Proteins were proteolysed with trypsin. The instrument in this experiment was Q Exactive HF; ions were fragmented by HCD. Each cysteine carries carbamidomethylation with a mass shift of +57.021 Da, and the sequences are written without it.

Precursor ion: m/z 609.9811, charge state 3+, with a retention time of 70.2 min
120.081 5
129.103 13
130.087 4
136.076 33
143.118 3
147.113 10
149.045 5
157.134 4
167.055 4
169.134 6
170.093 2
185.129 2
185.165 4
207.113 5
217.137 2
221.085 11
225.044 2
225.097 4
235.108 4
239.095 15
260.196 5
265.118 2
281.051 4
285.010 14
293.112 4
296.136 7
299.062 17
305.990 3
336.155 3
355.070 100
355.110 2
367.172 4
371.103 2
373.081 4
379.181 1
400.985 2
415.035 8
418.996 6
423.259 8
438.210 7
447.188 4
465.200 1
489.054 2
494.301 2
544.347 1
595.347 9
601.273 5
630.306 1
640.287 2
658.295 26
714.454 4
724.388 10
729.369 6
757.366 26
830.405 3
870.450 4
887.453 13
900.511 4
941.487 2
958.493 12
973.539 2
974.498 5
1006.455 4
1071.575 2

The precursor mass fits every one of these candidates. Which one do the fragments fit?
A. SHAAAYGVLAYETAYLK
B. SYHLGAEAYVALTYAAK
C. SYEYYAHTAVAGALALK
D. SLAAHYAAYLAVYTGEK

A (SHAAAYGVLAYETAYLK). Ion matches (b and y): 19 for A, 1 for B, 2 for C and 1 for D.

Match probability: 0.99
Peak identities: 129.103 -> y1-18, 130.087 -> y1-17, 136.076 -> imm Y, 147.113 -> y1, 225.097 -> b2, 260.196 -> y2, 296.136 -> b3, 336.155 -> internal-TAY, 367.172 -> b4, 379.181 -> b8^2, 423.259 -> y3, 438.210 -> b5, 465.200 -> internal-AYET, 494.301 -> y4, 595.347 -> y5, 601.273 -> b6, 640.287 -> b7-18, 658.295 -> b7, 724.388 -> y6, 729.369 -> a8, 757.366 -> b8, 870.450 -> b9, 887.453 -> y7, 941.487 -> b10, 958.493 -> y8, 1071.575 -> y9